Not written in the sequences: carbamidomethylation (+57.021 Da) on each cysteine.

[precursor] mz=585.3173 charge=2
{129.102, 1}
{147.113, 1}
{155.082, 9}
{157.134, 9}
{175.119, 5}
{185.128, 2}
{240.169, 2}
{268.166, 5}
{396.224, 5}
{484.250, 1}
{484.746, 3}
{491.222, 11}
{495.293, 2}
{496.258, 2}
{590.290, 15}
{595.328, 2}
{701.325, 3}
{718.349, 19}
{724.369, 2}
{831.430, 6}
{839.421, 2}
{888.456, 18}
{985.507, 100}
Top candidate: AIPGIQVSNDR
P(correct): 99%
Modifications: none | Calculated mass: 1168.6200 Da | Mass error: +0.0 ppm | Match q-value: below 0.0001 | Taxon: Trichoplusia ni
Peak identities:
m/z 175.119: y1
m/z 491.222: y4
m/z 590.290: y5
m/z 718.349: y6
m/z 831.430: y7
m/z 888.456: y8
m/z 985.507: y9
m/z 185.128: b2
m/z 701.325: y6-17
m/z 484.250: y9-18(2+)
m/z 484.746: y9-17(2+)
m/z 157.134: a2
m/z 155.082: internal-PG
m/z 268.166: internal-IPG
m/z 396.224: internal-PGIQ
m/z 495.293: internal-PGIQV

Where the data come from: Organisms in this study: Spodoptera frugiperda and Trichoplusia ni. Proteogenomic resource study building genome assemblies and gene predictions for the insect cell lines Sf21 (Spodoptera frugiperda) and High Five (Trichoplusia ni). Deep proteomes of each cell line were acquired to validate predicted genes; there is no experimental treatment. Recorded for this sample: strain: High Five; material: cells; extract: tryptic peptides, high pH reversed-phase prefractionated; method: MaxQuant Andromeda peak list, HCD FTMS. Digestion of the proteins employed trypsin. Charge deconvolution was applied to those fragments whose charge was readable.